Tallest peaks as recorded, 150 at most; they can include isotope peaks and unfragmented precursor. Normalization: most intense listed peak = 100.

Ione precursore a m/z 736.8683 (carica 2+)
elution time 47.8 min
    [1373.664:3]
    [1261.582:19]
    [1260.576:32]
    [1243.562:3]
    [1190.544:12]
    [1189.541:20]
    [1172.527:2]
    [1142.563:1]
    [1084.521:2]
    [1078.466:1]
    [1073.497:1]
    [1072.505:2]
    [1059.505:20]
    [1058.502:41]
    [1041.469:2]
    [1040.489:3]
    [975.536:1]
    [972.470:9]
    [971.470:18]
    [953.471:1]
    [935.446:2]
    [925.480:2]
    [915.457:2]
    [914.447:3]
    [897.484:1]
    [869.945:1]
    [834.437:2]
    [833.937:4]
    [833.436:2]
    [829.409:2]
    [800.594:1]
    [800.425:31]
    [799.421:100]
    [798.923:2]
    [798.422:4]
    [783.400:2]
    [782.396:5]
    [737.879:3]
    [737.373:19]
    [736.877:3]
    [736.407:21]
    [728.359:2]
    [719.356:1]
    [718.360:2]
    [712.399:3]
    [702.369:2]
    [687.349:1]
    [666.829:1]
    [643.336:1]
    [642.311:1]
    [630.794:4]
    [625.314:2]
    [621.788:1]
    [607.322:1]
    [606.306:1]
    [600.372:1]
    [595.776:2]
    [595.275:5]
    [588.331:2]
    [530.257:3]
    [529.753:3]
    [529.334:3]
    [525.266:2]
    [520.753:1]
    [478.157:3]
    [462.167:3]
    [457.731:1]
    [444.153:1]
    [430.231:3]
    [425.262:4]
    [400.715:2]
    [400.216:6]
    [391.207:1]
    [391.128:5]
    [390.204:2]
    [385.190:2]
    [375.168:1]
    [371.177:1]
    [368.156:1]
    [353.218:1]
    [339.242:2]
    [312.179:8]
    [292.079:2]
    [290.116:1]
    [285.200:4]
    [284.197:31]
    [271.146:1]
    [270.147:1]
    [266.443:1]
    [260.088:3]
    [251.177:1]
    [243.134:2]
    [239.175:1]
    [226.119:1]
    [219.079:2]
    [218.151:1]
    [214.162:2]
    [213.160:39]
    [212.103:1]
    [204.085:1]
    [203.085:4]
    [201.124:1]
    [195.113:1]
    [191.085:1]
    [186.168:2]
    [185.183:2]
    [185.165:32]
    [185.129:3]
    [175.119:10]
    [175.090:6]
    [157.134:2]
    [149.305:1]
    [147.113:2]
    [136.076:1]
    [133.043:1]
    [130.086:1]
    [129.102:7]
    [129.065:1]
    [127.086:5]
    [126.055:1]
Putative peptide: VLAMSGDPNYLHR [0.99]
PTMs: none | Backbone bonds with an ion: 12 of 12 | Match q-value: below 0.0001 | Protein match: Serine/threonine-protein phosphatase 2A 65 kDa regulatory subunit A alpha isoform (PPP2R1A, P30153) | Residues: 486-498 | Order not fixed by the main ion series: none
Fragment annotation: 136.076 imm Y, 157.134 internal-LA-CO, 175.090 internal-AM-CO, 175.119 y1, 185.129 internal-LA, 185.165 a2, 186.168 a2 M+1, 191.085 internal-MS-CO, 203.085 internal-AM, 204.085 internal-AM M+1, 212.103 internal-PN, 213.160 b2, 214.162 b2 M+1, 219.079 internal-MS, 260.088 internal-SGD, 284.197 b3, 285.200 b3 M+1, 290.116 internal-AMS, 312.179 y2, 375.168 internal-PNY, 391.128 internal-MSGD, 400.216 y6++, 400.715 y6++ M+1, 425.262 y3, 457.731 y7++, 520.753 y9-H2O++, 529.753 y9++, 530.257 y9++ M+1, 588.331 y4, 595.275 y10++, 595.776 y10++ M+1, 621.788 y11-H2O++, 625.314 internal-PNYLH, 630.794 y11++, 702.369 y5, 728.359 p-NH3++, 782.396 y6-NH3, 783.400 y6-NH3 M+1, 799.421 y6, 800.425 y6 M+1, 914.447 y7, 915.457 y7 M+1, 971.470 y8, 972.470 y8 M+1, 1040.489 y9-H2O, 1041.469 y9-NH3, 1058.502 y9, 1059.505 y9 M+1, 1189.541 y10, 1190.544 y10 M+1, 1243.562 y11-NH3, 1260.576 y11, 1261.582 y11 M+1, 1373.664 y12

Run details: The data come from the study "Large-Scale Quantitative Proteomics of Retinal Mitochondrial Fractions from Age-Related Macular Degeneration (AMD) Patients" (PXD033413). Organism: Homo sapiens. Sample conditions: material: retinal pigment epithelium, organelle-enriched fraction; clinical group: early AMD (Minnesota Grading System stage 2). The peptides come from proteins digested with trypsin. Instrument used: Orbitrap Fusion Lumos.